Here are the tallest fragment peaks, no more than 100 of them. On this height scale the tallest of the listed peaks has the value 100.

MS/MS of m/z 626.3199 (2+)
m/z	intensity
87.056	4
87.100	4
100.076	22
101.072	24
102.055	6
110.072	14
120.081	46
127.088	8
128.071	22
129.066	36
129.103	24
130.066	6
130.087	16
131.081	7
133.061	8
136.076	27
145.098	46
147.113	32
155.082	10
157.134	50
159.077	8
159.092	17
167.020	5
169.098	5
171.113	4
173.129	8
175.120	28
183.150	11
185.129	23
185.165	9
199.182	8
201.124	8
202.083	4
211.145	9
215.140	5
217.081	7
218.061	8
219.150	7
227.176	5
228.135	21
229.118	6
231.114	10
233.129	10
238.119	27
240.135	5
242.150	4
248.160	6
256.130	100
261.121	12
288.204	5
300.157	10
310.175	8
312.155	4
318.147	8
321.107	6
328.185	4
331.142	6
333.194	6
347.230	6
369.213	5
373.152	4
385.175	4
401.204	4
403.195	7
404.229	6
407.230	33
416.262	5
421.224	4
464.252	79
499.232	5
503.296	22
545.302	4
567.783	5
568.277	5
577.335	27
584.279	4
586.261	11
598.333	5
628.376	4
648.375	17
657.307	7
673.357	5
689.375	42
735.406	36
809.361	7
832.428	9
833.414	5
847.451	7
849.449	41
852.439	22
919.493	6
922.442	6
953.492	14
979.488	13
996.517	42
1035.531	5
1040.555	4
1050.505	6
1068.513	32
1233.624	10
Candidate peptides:
1) (+27.99)-VQFNSALGPYK [85%]
Calculated monoisotopic mass: 1250.6295 Da
Source protein: Glutamate dehydrogenase (SMACR_07546, A0A8S9A0U9)
Protein positions: 68-78
Organism: Sordaria macrospora
Stretches of unproven order: none
Assignments:
y1: 147.113
y2: 310.175
y3: 407.230
y4: 464.252
y5: 577.335
y6: 648.375
y7: 735.406
y8: 849.449
y9: 996.517
b1: 128.071
b2: 256.130
b3: 403.195
y1-H2O: 129.103
y1-NH3: 130.087
y8-NH3: 832.428
y9-NH3: 979.488
b2-H2O: 238.119
b4-H2O: 499.232
b5-H2O: 586.261
b6-H2O: 657.307
a1: 100.076
a2: 228.135
int GP-CO: 127.088
int SA-CO: 131.081
int GP: 155.082
int AL-CO: 157.134
int SA: 159.077
int LG: 171.113
int AL: 185.129
int NS: 202.083
int ALG: 242.150
int GPY: 318.147
imm N: 87.056
imm Q: 101.072
imm F: 120.081
imm Y: 136.076

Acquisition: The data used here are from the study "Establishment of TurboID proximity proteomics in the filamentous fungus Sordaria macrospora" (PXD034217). The sample was sourced from Sordaria macrospora. Recorded for this sample: material: mycelium; medium: Sordaria Westergaard's medium with 50 nM biotin and 40 mg/L arginine; time: 4 days growth; treatment: biotin boost 10 µM, 30 min; extract: biotin affinity purification (Strep-Tactin). Enzyme used for proteolysis: trypsin. The mass spectrometer was Q Exactive HF. The software merged each recognised isotope cluster into one peak at charge 1.